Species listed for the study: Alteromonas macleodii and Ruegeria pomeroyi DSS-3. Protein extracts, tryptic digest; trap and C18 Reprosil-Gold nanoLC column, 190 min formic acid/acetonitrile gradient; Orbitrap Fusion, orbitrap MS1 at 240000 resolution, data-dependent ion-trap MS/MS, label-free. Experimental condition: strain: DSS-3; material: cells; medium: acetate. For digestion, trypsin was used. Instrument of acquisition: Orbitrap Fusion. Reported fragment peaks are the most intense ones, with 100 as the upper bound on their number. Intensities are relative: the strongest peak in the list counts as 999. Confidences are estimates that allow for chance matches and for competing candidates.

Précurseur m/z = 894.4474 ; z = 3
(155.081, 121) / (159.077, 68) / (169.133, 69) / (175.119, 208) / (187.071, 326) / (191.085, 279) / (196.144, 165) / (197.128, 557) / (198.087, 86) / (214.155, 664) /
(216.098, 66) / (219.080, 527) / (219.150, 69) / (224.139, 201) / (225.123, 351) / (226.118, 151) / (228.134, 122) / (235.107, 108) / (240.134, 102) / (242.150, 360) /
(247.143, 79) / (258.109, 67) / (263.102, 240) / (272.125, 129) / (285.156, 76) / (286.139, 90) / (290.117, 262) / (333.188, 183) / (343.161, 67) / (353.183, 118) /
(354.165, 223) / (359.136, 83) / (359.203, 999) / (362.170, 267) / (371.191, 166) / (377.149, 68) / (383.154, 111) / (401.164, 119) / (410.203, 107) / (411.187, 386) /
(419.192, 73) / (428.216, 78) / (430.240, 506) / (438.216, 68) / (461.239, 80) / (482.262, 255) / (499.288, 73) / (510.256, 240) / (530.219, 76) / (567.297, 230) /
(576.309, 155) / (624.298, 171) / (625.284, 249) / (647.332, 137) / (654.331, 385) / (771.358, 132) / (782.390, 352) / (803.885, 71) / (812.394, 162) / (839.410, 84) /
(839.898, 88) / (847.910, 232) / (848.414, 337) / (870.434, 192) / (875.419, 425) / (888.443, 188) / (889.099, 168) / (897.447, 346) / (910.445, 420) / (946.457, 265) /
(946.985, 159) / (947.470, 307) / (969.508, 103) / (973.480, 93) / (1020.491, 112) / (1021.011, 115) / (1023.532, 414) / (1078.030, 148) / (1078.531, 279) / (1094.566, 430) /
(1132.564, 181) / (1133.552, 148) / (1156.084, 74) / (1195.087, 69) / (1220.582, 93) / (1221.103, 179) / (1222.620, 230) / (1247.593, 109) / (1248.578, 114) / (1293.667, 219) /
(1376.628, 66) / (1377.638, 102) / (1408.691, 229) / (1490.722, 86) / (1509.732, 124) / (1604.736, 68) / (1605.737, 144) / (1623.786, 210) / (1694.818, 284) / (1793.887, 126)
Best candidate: QLEGVDFVVANTDAQALQQSHAPSR (very high)
Elemental formula: C114H181N35O40; Calculated mass: 2680.3205 Da; Intensity explained: 68%; Cleavages seen: 21 of 24; Neutral mass: 2680.320 Da
Peak identities: 159.077 (int EG-28), 175.119 (y1), 187.071 (int EG), 198.087 (int NT-18), 214.155 (a2), 216.098 (int NT), 219.150 (int FV-28), 224.139 (b2-18), 225.123 (b2-17), 235.107 (int DF-28), 242.150 (b2), 247.143 (int FV), 263.102 (int DF), 272.125 (int GVD), 285.156 (int VAN), 286.139 (int EGV), 353.183 (b3-18), 354.165 (b3-17), 359.203 (y3), 362.170 (int VDF), 371.191 (b3), 401.164 (int EGVD), 410.203 (b4-18), 411.187 (b4-17), 419.192 (int GVDF), 428.216 (b4), 430.240 (y4), 461.239 (int VDFV), 510.256 (b5-17), 567.297 (y5), 624.298 (b6-18), 625.284 (b6-17), 647.332 (y12^2), 654.331 (y6), 771.358 (b7-18), 782.390 (y7), 803.885 (y15-17^2), 812.394 (y15^2), 839.410 (y16-17^2), 847.910 (y16^2), 848.414 (y16^2 13C), 870.434 (b8-18), 888.443 (b8), 897.447 (y17^2), 910.445 (y8), 946.985 (y18^2), 969.508 (b9-18), 1023.532 (y9), 1078.030 (y20^2), 1078.531 (y20^2 13C), 1094.566 (y10), 1156.084 (y22^2), 1220.582 (y23^2), 1222.620 (y11), 1293.667 (y12), 1408.691 (y13), 1509.732 (y14), 1623.786 (y15), 1694.818 (y16), 1793.887 (y17)
Likely interfering peptide: M[+15.9949]AASAADVINLDLEDSVAPSDKDSAR [z=3] - 219.080 (b2), 290.117 (b3), 333.188 (y3), 377.149 (b4), 576.309 (y5), 875.419 (y8), 946.457 (y9), 1132.564 (y11), 1247.593 (y12), 1376.628 (y13), 1604.736 (y15)